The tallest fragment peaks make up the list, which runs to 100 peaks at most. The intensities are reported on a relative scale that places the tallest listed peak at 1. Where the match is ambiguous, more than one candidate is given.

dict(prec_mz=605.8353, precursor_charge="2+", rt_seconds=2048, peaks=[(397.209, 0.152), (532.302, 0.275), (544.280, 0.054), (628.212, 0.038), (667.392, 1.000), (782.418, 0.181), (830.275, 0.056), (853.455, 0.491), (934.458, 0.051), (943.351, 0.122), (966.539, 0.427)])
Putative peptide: FPIADPNLAPR - 99%
Molecular formula: C56H87N15O15
Calculated mass: 1209.6506 Da
Error: +4.5 ppm
Intensity explained: 91%
Residues whose order the peaks leave open: P6-R11
Ions assigned: internal PIAD = 397.209 | y10^2 = 532.302 | b5 = 544.280 | y6 = 667.392 | y7 = 782.418 | y8 = 853.455 | y9 = 966.539

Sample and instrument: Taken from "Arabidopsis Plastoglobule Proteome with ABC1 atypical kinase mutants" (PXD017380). Biological source: Arabidopsis thaliana. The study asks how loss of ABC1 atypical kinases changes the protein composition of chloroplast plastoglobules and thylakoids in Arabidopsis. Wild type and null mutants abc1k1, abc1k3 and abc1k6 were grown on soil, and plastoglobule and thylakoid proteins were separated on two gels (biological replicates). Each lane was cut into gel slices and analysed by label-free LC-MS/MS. Sample details: strain: Col-0; time: 2.5 weeks growth; medium: soil, 16 hour photoperiod. The protease used was trypsin. Mass spectrometer used: Q Exactive.